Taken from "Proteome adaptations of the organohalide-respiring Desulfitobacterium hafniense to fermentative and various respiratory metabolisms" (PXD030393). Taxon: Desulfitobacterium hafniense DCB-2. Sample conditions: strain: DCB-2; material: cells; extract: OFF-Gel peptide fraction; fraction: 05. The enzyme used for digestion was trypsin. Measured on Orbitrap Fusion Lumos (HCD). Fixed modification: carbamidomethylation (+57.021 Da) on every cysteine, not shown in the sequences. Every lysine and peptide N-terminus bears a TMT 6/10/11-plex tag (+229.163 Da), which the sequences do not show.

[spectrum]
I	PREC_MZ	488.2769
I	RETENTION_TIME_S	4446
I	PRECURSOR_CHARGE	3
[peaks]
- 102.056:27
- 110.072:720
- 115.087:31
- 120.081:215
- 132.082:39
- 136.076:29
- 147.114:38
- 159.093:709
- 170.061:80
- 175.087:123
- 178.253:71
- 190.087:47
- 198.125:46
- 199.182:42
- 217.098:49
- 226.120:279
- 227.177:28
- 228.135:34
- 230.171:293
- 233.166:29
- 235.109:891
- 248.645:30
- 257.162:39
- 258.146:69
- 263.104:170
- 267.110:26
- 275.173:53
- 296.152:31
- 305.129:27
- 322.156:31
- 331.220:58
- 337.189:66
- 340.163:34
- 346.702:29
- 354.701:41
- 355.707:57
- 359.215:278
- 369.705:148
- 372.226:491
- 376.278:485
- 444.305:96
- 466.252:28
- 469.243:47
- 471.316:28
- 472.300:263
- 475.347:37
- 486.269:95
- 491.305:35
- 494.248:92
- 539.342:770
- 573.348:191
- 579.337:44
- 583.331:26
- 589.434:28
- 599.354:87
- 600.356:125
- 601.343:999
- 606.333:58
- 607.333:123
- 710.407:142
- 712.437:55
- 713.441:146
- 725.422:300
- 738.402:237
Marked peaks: y1 = 376.278; y2 = 539.342; y3 = 725.422; b1 = 359.215; b2 = 472.300; b3 = 601.343; b4 = 738.402; b4++ = 369.705; y3-NH3++ = 354.701; b3-H2O = 583.331; a1 = 331.220; a2 = 444.305; a3 = 573.348; a4 = 710.407; internal-EH = 267.110; E immonium = 102.056; H immonium = 110.072; Y immonium = 136.076; W immonium = 159.093; intact tag = 230.171
First choice: EIEHWYK
P(correct): 99%
Formula: C64[13C]8H105N13[15N]2O17
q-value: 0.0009
Neutral mass: 1461.809 Da
Residues the ladder does not order: none